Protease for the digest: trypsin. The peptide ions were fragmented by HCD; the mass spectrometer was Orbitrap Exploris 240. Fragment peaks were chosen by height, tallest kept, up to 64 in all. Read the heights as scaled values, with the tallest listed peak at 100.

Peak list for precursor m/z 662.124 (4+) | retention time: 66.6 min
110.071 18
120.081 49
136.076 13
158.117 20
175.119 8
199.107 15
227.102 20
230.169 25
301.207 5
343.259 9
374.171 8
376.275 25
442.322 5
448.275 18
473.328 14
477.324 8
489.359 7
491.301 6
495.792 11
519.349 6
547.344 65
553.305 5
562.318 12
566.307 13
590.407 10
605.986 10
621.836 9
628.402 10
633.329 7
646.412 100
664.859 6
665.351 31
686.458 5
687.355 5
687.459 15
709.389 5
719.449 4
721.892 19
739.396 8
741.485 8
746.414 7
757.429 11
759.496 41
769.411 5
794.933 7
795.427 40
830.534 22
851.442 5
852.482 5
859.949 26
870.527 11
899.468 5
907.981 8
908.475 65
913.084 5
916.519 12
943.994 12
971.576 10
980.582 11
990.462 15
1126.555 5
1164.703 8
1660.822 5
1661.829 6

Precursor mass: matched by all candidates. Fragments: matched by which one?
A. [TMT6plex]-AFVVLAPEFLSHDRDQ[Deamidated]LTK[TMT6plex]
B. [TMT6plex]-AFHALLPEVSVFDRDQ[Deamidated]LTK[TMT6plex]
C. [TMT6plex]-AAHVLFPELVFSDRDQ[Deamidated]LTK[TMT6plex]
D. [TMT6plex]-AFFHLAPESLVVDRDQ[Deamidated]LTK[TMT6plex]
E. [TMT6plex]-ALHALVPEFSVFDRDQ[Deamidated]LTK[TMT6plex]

A

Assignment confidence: very strong
Fragment ions: y1 376.275; y2 477.324; y3 590.407; y4 719.449; y6^2 495.792; y7^2 553.305; y8^2 621.836; y9^2 665.351; y10^2 721.892; y11^2 795.427; y12^2 859.949; y13^2 908.475; y13^3 605.986; y14^2 943.994; b1 301.207; b2 448.275; b3 547.344; b4 646.412; b5 759.496; b6 830.534; y12-NH3^2 851.442; y13-H2O^2 899.468; b4-H2O 628.402; b5-H2O 741.485; a3 519.349; PE-CO internal 199.107; PE internal 227.102; PEF internal 374.171; immonium H 110.071; immonium F 120.081; cleaved tag 230.169